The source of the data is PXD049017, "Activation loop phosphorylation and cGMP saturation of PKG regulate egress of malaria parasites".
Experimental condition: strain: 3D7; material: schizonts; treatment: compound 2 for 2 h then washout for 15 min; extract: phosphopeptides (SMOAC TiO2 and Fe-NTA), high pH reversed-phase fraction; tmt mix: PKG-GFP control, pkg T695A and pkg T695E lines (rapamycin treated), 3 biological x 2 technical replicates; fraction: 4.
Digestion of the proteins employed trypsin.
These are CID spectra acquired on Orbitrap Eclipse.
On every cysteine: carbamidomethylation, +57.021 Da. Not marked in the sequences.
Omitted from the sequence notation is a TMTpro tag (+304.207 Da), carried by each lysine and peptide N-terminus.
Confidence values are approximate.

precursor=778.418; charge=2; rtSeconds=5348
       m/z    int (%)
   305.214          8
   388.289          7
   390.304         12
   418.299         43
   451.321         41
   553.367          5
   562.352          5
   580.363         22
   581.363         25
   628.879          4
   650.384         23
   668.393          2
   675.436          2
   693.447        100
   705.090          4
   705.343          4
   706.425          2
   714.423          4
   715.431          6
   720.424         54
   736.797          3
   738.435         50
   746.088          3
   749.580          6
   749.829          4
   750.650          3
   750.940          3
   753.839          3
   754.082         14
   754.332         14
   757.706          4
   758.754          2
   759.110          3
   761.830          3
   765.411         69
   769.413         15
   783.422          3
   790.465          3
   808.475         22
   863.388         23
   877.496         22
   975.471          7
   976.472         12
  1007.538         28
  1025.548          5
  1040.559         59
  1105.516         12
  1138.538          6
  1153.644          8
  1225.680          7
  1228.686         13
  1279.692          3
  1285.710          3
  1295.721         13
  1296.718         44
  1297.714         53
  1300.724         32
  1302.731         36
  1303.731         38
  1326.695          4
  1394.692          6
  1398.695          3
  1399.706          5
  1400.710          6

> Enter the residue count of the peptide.
It contains 7 residues.

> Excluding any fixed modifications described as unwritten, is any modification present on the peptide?
Yes. To be listed: phosphorylation on S3.

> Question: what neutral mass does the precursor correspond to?
That works out to 1554.821 Da: (m/z − 1.00728) × 2.

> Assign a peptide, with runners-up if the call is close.
1) LYS[Phospho]DIEK: 0.99

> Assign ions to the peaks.
y1 at 451.321, y2 at 580.363, y3 at 693.447, y4 at 808.475, y5 at 975.471, y6 at 1138.538, b1 at 418.299, b2 at 581.363, b4 at 863.388, b5 at 976.472, b6 at 1105.516, y2-H2O at 562.352, y3-H2O at 675.436, y4-H2O at 790.465, y5-H3PO4 at 877.496, y6-H3PO4 at 1040.559, b3-H3PO4 at 650.384, b4-H3PO4 at 765.411, b6-H3PO4 at 1007.538, a1 at 390.304, a2 at 553.367, precursor-H2O++ at 769.413, whole tag at 305.214

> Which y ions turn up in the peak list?
y1, y2, y3, y4, y5 and y6.

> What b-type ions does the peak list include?
b1, b2, b4, b5 and b6.